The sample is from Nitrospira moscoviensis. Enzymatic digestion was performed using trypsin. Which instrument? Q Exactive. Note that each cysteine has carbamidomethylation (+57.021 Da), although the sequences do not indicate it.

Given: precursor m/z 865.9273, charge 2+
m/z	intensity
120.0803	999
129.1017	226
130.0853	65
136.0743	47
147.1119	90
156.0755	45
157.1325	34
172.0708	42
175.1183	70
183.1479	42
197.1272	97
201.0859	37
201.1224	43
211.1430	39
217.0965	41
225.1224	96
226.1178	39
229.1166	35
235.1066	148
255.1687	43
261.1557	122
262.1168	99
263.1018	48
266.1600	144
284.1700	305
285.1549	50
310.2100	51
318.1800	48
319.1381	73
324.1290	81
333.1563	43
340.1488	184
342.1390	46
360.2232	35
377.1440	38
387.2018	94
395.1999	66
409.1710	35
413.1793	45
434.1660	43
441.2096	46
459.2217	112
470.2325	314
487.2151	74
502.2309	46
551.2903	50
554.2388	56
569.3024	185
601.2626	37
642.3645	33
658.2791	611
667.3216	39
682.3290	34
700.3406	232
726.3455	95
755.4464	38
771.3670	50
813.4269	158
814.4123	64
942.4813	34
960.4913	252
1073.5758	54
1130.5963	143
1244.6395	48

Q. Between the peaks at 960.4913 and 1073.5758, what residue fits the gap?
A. The interval measures 113.0845 and matches leucine or isoleucine (L/I), residue mass 113.0841.

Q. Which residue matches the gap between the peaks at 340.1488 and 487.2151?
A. The step is 147.0663; phenylalanine (F) has residue mass 147.0684 and matches it.

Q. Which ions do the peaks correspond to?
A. 147.11 = y1, 284.17 = y2, 470.23 = y4, 569.30 = y5, 700.34 = y6, 813.43 = y7, 960.49 = y8, 1073.58 = y9, 1130.60 = y10, 1244.64 = y11, 225.12 = b2, 340.15 = b3, 487.22 = b4, 601.26 = b5, 658.28 = b6, 771.37 = b7, 129.10 = y1-H2O, 130.09 = y1-NH3, 266.16 = y2-H2O, 395.20 = y3-H2O, 551.29 = y5-H2O, 682.33 = y6-H2O, 942.48 = y8-H2O, 197.13 = a2, 459.22 = a4, 172.07 = NG internal, 201.12 = LD-CO internal, 229.12 = LD internal, 235.11 = DF-CO internal, 262.12 = FN internal, 263.10 = DF internal, 285.15 = NGL internal, 318.18 = GLF internal, 319.14 = FNG internal, 324.13 = GEH internal, 377.14 = DFN internal, 434.17 = DFNG internal, 120.08 = Imm-F

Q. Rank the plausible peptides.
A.
  [-17.0265]-QLDFNGLFLMVGEHK - 99%